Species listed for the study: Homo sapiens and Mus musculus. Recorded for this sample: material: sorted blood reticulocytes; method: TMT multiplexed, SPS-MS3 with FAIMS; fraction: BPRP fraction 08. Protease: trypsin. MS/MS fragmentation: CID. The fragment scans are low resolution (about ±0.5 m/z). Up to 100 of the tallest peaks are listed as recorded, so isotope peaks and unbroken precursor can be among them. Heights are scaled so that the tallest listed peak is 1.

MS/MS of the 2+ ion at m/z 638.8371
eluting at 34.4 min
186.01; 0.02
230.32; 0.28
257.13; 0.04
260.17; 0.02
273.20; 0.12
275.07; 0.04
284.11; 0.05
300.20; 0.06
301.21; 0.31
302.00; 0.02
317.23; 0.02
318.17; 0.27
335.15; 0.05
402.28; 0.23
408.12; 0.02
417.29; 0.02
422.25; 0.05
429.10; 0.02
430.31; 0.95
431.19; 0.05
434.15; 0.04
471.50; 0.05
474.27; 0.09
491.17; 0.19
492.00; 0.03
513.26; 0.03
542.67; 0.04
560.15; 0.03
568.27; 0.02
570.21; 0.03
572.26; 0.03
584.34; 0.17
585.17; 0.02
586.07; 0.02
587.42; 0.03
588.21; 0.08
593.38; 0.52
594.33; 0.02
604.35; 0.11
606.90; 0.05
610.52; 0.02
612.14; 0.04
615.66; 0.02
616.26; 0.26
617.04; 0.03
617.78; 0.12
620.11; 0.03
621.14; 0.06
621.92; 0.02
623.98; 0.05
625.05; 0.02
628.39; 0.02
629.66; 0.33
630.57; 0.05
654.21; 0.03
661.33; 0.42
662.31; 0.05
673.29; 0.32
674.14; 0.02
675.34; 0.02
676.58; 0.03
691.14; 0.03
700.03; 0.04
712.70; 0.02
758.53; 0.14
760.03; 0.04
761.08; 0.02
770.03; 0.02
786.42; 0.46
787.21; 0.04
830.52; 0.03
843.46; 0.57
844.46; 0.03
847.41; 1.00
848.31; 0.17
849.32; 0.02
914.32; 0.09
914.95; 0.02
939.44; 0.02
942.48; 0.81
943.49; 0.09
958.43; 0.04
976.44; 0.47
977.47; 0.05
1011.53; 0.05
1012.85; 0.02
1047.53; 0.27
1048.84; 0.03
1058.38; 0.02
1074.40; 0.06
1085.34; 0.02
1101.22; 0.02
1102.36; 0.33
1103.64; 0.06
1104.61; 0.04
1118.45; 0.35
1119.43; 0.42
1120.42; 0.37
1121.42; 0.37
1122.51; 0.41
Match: [TMT6plex]-AEWGLGVC[Carbamidomethyl]R, probability 99%
PTMs: a TMT 6/10/11-plex tag on the N-terminus and carbamidomethylation on C8 | Formula: C53[13C]4H90N15[15N]O15S | Error: -0.0 ppm | Explained intensity: 57% | Measured neutral mass: 1275.660 Da | Stretches of unproven order: C8-R9
Peak labels:
mz,ion
273.20,a1
301.21,b1
318.17,y2-NH3
335.15,y2
402.28,a2
430.31,b2
431.19,b2 isotope
434.15,y3
474.27,y4-NH3
491.17,y4
492.00,y4 isotope
588.21,a3
604.35,y5
616.26,b3
629.66,precursor-H2O++
661.33,y6
662.31,y6 isotope
673.29,b4
674.14,b4 isotope
786.42,b5
843.46,b6
844.46,b6 isotope
847.41,y7
848.31,y7 isotope
942.48,b7
943.49,b7 isotope
958.43,y8-H2O
976.44,y8
977.47,y8 isotope